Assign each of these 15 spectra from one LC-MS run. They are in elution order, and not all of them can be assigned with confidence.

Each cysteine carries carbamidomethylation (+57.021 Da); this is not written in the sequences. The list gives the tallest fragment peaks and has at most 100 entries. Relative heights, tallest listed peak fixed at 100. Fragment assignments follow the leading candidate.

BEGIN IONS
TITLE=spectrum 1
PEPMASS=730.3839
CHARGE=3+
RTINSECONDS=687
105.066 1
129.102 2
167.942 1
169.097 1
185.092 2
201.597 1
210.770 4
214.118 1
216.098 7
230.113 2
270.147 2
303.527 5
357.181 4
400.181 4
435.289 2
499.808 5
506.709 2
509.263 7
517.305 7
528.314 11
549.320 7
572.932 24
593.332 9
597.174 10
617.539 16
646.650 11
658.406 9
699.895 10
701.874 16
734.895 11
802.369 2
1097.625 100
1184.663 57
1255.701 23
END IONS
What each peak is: 528.31: y6, 1097.63: y12, 549.32: y12(2+), 1184.66: y13, 1255.70: y14, 216.10: b2, 129.10: y1-H2O, 400.18: b4-H2O, 169.10: PA internal, 185.09: SP internal, 214.12: AAA internal, 230.11: QT internal, 270.15: PAT internal
Possible peptides:
1) SQTTTTTAAAASPATATKPAAAAK 0.60
Neutral mass: 2188.130 Da

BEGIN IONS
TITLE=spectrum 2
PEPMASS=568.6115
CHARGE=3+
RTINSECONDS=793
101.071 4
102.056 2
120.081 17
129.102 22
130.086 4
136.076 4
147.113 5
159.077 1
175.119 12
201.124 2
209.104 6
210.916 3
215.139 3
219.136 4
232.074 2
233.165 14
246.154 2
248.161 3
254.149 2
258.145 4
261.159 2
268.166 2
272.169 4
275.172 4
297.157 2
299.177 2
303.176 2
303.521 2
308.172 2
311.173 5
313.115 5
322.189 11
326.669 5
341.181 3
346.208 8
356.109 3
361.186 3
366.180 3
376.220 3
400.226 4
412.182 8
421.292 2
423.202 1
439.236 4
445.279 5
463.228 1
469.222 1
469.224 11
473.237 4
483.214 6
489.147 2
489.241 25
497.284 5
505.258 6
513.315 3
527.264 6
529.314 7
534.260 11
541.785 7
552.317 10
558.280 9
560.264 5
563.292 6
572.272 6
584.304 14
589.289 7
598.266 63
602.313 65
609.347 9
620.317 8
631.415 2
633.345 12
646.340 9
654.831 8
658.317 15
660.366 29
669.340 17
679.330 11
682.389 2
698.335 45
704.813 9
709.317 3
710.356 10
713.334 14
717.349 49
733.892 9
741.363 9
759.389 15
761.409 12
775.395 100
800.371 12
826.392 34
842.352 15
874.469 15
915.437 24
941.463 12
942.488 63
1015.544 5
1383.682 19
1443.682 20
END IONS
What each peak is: 147.11: y1, 248.16: y2, 376.22: y3, 505.26: y4, 602.31: y5, 717.35: y6, 942.49: y8, 261.16: b2, 129.10: y1-H2O, 130.09: y1-NH3, 584.30: y5-H2O, 463.23: y8-NH3(2+), 527.26: y9-NH3(2+), 713.33: y12-H2O(2+), 842.35: b7-NH3, 233.17: a2, 341.18: PKD internal, 101.07: Imm-Q, 102.06: Imm-E, 120.08: Imm-F
Possible peptides:
1) FLEDEQPKDPEQTK 0.99
Molecular formula: C74H114N18O28; Monoisotopic mass: 1702.8050 Da; Neutral mass: 1702.813 Da

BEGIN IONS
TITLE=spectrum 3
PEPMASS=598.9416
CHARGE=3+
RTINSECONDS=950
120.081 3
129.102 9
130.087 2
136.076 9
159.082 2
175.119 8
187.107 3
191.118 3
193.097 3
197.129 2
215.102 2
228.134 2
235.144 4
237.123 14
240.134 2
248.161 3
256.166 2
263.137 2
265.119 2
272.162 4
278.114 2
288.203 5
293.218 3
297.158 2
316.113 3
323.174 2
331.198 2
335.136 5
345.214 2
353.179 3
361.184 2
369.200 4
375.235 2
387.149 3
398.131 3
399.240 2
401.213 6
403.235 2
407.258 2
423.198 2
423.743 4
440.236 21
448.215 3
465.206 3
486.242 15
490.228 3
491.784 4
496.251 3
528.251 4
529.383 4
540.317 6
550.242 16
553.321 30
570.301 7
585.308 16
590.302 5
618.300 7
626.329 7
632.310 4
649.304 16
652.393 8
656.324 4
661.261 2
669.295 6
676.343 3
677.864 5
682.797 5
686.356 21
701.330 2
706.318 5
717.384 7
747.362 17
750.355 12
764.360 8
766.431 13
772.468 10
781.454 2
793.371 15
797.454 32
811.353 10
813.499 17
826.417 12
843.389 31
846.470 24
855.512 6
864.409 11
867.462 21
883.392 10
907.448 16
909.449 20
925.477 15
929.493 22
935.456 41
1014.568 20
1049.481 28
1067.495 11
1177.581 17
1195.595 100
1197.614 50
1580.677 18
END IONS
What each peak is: 175.12: y1, 369.20: y3, 440.24: y4, 553.32: y5, 652.39: y6, 766.43: y7, 929.49: y8, 265.12: b2, 237.12: a2, 136.08: Imm-Y
Possible peptides:
1) TYDENENYNVIAGHR 0.90
Molecular formula: C76H111N23O28; Monoisotopic mass: 1793.7969 Da; Neutral mass: 1793.803 Da

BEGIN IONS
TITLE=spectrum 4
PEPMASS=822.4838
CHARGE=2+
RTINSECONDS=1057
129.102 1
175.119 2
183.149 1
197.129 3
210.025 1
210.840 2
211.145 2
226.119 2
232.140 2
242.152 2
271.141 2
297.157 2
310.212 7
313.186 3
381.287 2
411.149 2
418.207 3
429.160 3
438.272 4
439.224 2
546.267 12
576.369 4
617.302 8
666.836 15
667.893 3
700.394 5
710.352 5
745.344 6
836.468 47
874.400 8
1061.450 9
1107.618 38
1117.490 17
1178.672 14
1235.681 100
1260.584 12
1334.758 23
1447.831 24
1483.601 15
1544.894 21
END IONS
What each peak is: 836.47: y7, 1107.62: y10, 1178.67: y11, 1235.68: y12, 1334.76: y13, 667.89: y13(2+), 1447.83: y14, 1544.89: y15, 197.13: b2, 310.21: b3, 129.10: y1-H2O, 183.15: PL-CO internal, 211.15: PL internal, 438.27: PLVGA internal
Possible peptides:
1) VPLVGAGTIPHRVEAK 0.90
Molecular formula: C74H126N22O20; Monoisotopic mass: 1642.9519 Da; Neutral mass: 1642.953 Da

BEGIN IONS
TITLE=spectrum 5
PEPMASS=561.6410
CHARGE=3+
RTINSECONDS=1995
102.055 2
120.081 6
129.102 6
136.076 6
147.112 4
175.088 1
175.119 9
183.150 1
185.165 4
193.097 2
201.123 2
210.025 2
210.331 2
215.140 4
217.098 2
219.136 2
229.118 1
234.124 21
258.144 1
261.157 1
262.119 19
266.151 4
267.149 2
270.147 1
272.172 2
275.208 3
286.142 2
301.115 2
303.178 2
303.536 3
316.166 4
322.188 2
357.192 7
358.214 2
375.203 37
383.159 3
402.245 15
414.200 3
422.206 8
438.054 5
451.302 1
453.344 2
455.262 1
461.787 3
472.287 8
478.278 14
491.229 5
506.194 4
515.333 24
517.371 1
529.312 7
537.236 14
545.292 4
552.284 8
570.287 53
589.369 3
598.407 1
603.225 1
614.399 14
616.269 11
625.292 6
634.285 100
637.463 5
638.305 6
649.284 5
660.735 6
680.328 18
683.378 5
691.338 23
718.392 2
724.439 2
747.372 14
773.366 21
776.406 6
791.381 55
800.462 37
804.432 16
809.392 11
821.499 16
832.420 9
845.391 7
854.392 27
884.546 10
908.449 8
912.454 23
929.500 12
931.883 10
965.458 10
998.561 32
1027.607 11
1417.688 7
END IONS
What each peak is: 175.12: y1, 303.18: y2, 402.25: y3, 515.33: y4, 614.40: y5, 800.46: y7, 929.50: y8, 776.41: y15-H2O(2+), 102.06: Imm-E
Possible peptides:
1) LIADNAGVEGEVIVQR 0.90
Molecular formula: C72H123N21O25; Monoisotopic mass: 1681.8999 Da; Neutral mass: 1681.901 Da

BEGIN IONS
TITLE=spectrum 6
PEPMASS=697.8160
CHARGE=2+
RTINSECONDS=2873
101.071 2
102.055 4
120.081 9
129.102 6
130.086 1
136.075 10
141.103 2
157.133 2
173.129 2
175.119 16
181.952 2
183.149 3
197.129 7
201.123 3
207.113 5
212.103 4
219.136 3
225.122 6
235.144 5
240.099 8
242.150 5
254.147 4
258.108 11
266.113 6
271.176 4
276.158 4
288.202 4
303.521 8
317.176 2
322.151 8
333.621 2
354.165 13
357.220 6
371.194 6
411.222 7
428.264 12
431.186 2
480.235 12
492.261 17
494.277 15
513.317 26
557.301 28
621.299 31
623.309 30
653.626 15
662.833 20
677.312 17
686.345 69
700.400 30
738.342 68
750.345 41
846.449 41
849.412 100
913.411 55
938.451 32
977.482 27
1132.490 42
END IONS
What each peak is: 175.12: y1, 322.15: y2, 492.26: y4, 621.30: y5, 750.35: y6, 913.41: y7, 225.12: b2, 354.17: b3, 557.30: y5-CH4SO, 686.35: y6-CH4SO, 849.41: y7-CH4SO, 207.11: b2-H2O, 197.13: a2, 371.19: LEQ internal, 101.07: Imm-Q, 102.06: Imm-E, 136.08: Imm-Y
Possible peptides:
1) (pyro)-QLEQYEEAVM(ox)R 0.99
Molecular formula: C59H91N15O22S; Monoisotopic mass: 1393.6184 Da; Neutral mass: 1393.617 Da

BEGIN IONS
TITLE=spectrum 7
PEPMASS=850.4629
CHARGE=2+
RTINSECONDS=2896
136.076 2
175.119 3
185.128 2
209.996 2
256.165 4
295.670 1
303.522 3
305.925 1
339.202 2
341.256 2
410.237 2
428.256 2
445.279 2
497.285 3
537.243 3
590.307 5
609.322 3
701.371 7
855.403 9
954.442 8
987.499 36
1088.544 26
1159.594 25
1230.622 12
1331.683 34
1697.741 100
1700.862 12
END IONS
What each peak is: 175.12: y1, 987.50: y9, 1088.54: y10, 1159.59: y11, 1230.62: y12, 1331.68: y13, 185.13: b2, 256.17: b3
Possible peptides:
1) LAAITAATPTSELGLDR 0.99
Molecular formula: C73H126N20O26; Monoisotopic mass: 1698.9152 Da; Neutral mass: 1698.911 Da

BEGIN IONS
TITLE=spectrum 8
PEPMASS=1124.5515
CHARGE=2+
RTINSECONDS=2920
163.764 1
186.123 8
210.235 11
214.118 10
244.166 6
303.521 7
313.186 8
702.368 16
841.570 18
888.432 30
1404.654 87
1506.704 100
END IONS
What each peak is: 244.17: y2, 702.37: y7, 888.43: y9, 1404.65: y14, 214.12: b2, 313.19: b3, 186.12: a2
Possible peptides:
1) NVVESTLTSLNSDGEAATSQPK 0.90
Molecular formula: C92H154N26O39; Monoisotopic mass: 2247.0866 Da; Neutral mass: 2247.088 Da

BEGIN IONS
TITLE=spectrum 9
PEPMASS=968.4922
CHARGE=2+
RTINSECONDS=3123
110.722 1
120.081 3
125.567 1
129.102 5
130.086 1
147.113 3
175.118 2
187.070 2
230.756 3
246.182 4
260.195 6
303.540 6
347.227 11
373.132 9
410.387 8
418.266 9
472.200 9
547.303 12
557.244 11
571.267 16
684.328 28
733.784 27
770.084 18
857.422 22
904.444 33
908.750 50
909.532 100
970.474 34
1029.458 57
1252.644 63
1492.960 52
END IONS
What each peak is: 147.11: y1, 260.20: y2, 347.23: y3, 418.27: y4, 547.30: y5, 1252.64: y12, 904.44: y18(2+), 684.33: b7, 129.10: y1-H2O, 130.09: y1-NH3, 120.08: Imm-F
Possible peptides:
1) KPGSQGEPGSFLGFEASLK 0.90
Molecular formula: C87H134N22O28; Monoisotopic mass: 1934.9738 Da; Neutral mass: 1934.970 Da

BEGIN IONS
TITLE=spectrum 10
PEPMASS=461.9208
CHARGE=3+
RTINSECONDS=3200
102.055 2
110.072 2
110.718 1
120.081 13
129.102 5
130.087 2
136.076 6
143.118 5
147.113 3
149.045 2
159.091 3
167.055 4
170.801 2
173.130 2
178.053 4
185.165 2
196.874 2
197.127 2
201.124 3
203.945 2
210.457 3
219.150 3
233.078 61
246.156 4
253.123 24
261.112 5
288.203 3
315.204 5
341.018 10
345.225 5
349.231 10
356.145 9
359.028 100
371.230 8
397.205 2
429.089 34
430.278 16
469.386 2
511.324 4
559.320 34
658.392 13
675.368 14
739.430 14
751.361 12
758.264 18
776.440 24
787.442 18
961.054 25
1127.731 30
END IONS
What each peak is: 246.16: y2, 430.28: y4, 559.32: y5, 658.39: y6, 787.44: y7, 371.23: b4, 143.12: a2, 102.06: Imm-E
Possible peptides:
1) AVVTPEEVEALAR 0.99
Molecular formula: C60H102N16O21; Monoisotopic mass: 1382.7405 Da; Neutral mass: 1382.741 Da

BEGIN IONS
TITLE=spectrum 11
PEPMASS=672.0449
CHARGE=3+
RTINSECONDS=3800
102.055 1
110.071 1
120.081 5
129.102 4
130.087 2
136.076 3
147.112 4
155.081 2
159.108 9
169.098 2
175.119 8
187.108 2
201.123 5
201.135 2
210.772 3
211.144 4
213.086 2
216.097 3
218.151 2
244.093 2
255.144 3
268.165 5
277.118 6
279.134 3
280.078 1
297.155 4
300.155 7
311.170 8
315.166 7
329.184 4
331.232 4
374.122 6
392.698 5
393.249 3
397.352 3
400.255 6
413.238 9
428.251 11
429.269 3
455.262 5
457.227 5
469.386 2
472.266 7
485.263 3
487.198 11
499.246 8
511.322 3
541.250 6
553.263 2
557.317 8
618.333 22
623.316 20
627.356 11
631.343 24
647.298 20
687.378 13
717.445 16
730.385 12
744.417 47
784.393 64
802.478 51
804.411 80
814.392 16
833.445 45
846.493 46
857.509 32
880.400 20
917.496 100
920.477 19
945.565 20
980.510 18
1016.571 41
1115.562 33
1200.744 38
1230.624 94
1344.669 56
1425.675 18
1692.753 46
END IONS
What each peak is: 147.11: y1, 218.15: y2, 331.23: y3, 717.45: y7, 846.49: y8, 945.57: y9, 784.39: b9, 392.70: b9(2+), 130.09: y1-NH3, 201.12: y2-NH3, 980.51: b11-H2O, 833.45: b18-H2O(2+), 129.10: a2, 102.06: Imm-E
Possible peptides:
1) VGNKGGEAALTAVETATLLAK 0.90
Molecular formula: C87H152N24O30; Monoisotopic mass: 2013.1106 Da; Neutral mass: 2013.113 Da

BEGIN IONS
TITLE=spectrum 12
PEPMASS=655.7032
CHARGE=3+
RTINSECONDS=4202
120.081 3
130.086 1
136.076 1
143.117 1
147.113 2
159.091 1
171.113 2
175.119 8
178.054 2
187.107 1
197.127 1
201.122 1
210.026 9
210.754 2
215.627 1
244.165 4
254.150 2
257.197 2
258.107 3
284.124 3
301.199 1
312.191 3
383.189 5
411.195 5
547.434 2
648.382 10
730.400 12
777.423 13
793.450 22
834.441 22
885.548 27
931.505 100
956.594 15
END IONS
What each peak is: 175.12: y1, 648.38: y5, 777.42: y6, 834.44: y7, 931.51: y8, 197.13: b2, 793.45: b8, 143.12: LG-CO internal, 171.11: LG internal, 284.12: PGE internal, 383.19: PGEV internal, 411.20: PANQ internal, 120.08: Imm-F
Possible peptides:
1) VPANQILGLQPGEVFVQR 0.90
Molecular formula: C89H145N25O25; Monoisotopic mass: 1964.0843 Da; Neutral mass: 1964.088 Da

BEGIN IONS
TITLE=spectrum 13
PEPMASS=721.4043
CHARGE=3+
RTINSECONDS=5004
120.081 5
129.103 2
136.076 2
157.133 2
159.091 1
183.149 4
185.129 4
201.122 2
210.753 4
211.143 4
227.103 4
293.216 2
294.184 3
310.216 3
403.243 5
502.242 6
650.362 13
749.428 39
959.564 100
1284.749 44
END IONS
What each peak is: 650.36: y6, 749.43: y7, 959.56: y9, 1284.75: y12, 185.13: b2, 157.13: a2, 183.15: PI-CO internal, 201.12: VT internal, 211.14: PI internal, 227.10: PE internal, 120.08: Imm-F
Possible peptides:
1) ALAPAPGTAQPEVPIVTGFLGR 0.60
Neutral mass: 2161.191 Da

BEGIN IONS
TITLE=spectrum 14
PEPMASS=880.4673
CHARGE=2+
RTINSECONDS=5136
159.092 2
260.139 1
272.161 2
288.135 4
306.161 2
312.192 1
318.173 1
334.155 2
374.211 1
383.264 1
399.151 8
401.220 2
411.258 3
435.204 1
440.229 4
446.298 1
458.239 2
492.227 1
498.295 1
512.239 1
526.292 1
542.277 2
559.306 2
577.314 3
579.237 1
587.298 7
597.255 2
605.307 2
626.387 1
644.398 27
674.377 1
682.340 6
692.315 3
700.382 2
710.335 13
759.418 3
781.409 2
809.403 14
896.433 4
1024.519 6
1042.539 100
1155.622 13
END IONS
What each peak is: 446.30: y4, 644.40: y6, 759.42: y7, 1042.54: y10, 1155.62: y11, 272.16: b3, 458.24: b4, 605.31: b5, 626.39: y6-H2O, 440.23: b4-H2O, 587.30: b5-H2O, 700.38: b6-H2O, 577.31: a5, 260.14: TW-CO internal, 288.14: TW internal, 306.16: WF-CO internal, 312.19: PTL internal, 334.16: WF internal, 399.15: PGED internal, 401.22: LTW internal, 411.26: PTLV internal, 435.20: TWF internal, 498.30: PTLVS internal, 597.26: PGEDPT internal, 159.09: Imm-W
Possible peptides:
1) GLTWFIPGEDPTLVSK 0.90
Molecular formula: C83H126N18O24; Monoisotopic mass: 1758.9192 Da; Neutral mass: 1758.920 Da

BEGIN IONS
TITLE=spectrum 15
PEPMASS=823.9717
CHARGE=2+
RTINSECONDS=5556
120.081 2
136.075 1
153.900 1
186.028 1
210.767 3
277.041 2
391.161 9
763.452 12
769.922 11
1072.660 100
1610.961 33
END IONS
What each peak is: 763.45: y7, 1072.66: y10, 391.16: b4, 120.08: Imm-F
Possible peptides:
1) (ac)-SGFGALPVLPALHGIR 0.60
Neutral mass: 1645.929 Da

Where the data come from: The biological material was derived from Chlamydomonas reinhardtii. The study examines how UV-B exposure changes the proteome of the green alga Chlamydomonas reinhardtii, with attention to photoprotection and light-harvesting complex proteins. Cells were exposed to UV-B or kept under a UV-B-blocking filter, both under dim white light, for 16 h, in three biological replicates each. Sample details: material: cells, membrane-enriched pellet; treatment: control (UV-B blocked); time: 16 h; medium: High Salt Medium. Proteins were cut into peptides with trypsin. Instrument: Q Exactive HF.